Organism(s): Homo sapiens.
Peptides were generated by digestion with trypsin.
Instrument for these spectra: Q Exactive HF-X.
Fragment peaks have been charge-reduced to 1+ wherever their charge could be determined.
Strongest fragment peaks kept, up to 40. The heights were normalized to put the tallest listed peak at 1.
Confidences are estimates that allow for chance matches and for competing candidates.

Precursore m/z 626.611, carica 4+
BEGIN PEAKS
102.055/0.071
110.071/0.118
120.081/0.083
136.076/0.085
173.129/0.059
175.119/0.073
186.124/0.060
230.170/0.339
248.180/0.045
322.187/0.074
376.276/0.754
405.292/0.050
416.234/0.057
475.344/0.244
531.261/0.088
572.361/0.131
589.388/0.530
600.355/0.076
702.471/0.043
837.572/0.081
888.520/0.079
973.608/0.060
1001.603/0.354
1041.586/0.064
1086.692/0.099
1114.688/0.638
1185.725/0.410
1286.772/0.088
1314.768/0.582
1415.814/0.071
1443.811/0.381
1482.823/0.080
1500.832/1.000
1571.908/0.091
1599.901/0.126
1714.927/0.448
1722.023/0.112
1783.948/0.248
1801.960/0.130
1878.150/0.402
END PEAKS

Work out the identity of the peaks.
376.276 y_1 | 475.344 y_2 | 589.388 y_3 | 702.471 y_4 | 416.234 b_2 | 531.261 b_3 | 888.520 b_4 | 1001.603 b_5 | 1114.688 b_6 | 1185.725 b_7 | 1314.768 b_8 | 1443.811 b_9 | 1500.832 b_10 | 1599.901 b_11 | 1714.927 b_12 | 1801.960 b_13 | 572.361 y_3-NH3 | 1482.823 b_10-H2O | 1783.948 b_13-H2O | 973.608 a_5 | 1086.692 a_6 | 1286.772 a_8 | 1415.814 a_9 | 1571.908 a_11 | 102.055 immonium E | 230.170 tag ion

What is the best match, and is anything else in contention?
[TMT6plex]-ADDK[TMT6plex]LIAEEGVDSLNVK[TMT6plex], 0.99

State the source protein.
Mitochondrial proton/calcium exchanger protein (LETM1, O95202), residues 357 to 373.

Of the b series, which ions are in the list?
b2, b3, b4, b5, b6, b7, b8, b9, b10, b11, b12 and b13.